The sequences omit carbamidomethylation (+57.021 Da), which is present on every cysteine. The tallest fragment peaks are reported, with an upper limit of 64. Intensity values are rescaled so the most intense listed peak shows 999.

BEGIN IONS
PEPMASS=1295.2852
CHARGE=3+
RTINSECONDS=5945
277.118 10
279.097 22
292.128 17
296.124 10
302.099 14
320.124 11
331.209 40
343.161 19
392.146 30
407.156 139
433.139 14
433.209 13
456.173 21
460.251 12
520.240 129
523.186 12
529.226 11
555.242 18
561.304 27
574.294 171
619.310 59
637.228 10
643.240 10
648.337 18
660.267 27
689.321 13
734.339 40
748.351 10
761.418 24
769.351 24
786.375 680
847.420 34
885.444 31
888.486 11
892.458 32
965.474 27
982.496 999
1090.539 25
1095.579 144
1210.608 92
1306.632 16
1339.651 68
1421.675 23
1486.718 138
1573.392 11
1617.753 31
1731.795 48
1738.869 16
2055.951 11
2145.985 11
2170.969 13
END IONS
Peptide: DYQLVDIKDGFLSLMGEDLNMFEDIPVPDNEVGR (0.99)
PTMs: none | Molecular formula: C171H263N41O58S2 | Precursor mass error: +0.1 ppm | Matched intensity: 92% | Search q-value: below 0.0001 | Source protein: Eukaryotic translation initiation factor 5A (G4VDD2) | Measured neutral mass: 3882.834 Da
Ion assignments: y9 at 982.496, y7 at 786.375, y5 at 574.294, y10 at 1095.579, b3 at 407.156, y13 at 1486.718, b4 at 520.240, y11 at 1210.608, y12 at 1339.651, b5 at 619.310, y15 at 1731.795, y3 at 331.209, b6 at 734.339, b7 at 847.420, y8 at 885.444, y14 at 1617.753, internal FED at 392.146, y9-NH3 at 965.474, b9 at 1090.539, y7-NH3 at 769.351, b2 at 279.097, internal PDNE at 456.173, internal DLN at 343.161, internal PDNEV at 555.242, internal YQ at 292.128, b15 at 1738.869, internal MGED at 433.139, internal GED at 302.099, y6 at 689.321, internal DGFL at 433.209, y4 at 460.251, internal MFED at 523.186, y19 at 2145.985, internal DGF at 320.124, internal FE at 277.118

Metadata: The sample material stems from Schistosoma mansoni. Recorded for this sample: material: esophageal fragment; time: adult, 45 days after mouse infection. enzyme=trypsin.